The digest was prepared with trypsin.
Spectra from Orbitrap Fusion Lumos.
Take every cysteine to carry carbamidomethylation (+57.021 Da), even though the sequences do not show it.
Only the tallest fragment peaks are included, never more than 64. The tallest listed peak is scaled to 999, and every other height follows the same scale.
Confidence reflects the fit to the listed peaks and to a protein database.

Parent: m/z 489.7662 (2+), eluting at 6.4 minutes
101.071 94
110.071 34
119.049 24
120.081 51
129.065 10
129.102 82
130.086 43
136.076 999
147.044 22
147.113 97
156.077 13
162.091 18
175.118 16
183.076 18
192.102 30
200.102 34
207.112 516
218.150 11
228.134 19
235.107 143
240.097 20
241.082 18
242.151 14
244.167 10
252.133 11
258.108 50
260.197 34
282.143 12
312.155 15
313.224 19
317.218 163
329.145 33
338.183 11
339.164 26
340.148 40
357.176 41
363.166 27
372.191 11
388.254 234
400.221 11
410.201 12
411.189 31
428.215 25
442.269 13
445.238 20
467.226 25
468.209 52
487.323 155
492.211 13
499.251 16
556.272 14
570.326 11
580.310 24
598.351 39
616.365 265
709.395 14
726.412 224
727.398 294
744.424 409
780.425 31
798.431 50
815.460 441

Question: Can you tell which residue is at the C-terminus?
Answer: Lysine, symbol K.

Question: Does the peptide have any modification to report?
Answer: No reportable modification.

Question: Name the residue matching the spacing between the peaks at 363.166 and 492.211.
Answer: Here the gap is 129.045, a match for glutamate (E) with its residue mass of 129.043.

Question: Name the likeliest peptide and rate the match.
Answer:
1. YAQEVAGLK	99%

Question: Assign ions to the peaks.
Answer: immonium Q at 101.07, int(AG) at 129.07, y1-18 at 129.10, y1-17 at 130.09, immonium Y at 136.08, y1 at 147.11, int(AQ) at 200.10, a2 at 207.11, int(VAG) at 228.13, b2 at 235.11, int(QE-18) at 240.10, int(AGL) at 242.15, y5^2 at 244.17, int(QE) at 258.11, y2 at 260.20, y3 at 317.22, int(AQE) at 329.15, int(QEV-18) at 339.16, int(QEV) at 357.18, b3 at 363.17, y4 at 388.25, int(AQEV) at 428.22, y5 at 487.32, b4 at 492.21, y6-18 at 598.35, y6 at 616.37, y7-18 at 726.41, y7-17 at 727.40, y7 at 744.42, y8-17 at 798.43, y8 at 815.46

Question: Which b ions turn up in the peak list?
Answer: b2, b3 and b4.

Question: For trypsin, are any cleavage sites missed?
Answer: Zero missed sites.

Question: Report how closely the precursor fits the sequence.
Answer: The calculated m/z is 489.7664, so the error is -0.4 ppm.